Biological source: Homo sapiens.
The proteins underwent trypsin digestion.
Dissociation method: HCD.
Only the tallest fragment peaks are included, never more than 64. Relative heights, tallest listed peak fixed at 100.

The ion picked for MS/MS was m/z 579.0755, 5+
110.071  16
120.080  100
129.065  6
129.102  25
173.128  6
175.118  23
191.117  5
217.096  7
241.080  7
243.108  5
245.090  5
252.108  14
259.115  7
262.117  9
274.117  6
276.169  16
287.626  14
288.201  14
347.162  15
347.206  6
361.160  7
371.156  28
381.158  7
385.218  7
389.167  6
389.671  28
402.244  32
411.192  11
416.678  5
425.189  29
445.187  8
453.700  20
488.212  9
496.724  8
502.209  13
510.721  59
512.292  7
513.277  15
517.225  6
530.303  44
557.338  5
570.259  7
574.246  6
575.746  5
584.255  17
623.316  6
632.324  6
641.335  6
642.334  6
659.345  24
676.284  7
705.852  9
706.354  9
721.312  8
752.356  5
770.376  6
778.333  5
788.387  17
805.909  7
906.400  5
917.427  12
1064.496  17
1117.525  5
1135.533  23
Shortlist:
* HNHQGFGAGNFNSLFKAFEEEQNLR (prob. 99%)
Precursor mass error: -4.3 ppm
Share of listed intensity explained: 85%
Bonds covered: 21 of 24
Organism: Homo sapiens
Neutral mass: 2890.341 Da
Peak assignments:
110.071 → imm H
120.080 → imm F
129.065 → int(GA)
175.118 → y1
243.108 → int(QN)
252.108 → b2
259.115 → b4^2
262.117 → int(NF)
276.169 → int(FK)
287.626 → b5^2
288.201 → y2
347.206 → int(FKA)
361.160 → b6^2
371.156 → b3-H2O
381.158 → b7-NH3^2
385.218 → y3-NH3
389.167 → b3
389.671 → b7^2
402.244 → y3
416.678 → b8-NH3^2
425.189 → b8^2
445.187 → b9-NH3^2
453.700 → b9^2
502.209 → b10-NH3^2
510.721 → b10^2
512.292 → y4-H2O
513.277 → y4-NH3
517.225 → b4
530.303 → y4
574.246 → b5
575.746 → b11-NH3^2
584.255 → b11^2
623.316 → y10-H2O^2
641.335 → y5-H2O
659.345 → y5
676.284 → b13-NH3^2
705.852 → y11^2
706.354 → y11^2 13C
721.312 → b6
770.376 → y6-H2O
778.333 → b7
788.387 → y6
805.909 → y13^2
906.400 → b9
917.427 → y7
1064.496 → y8
1117.525 → y9-H2O
1135.533 → y9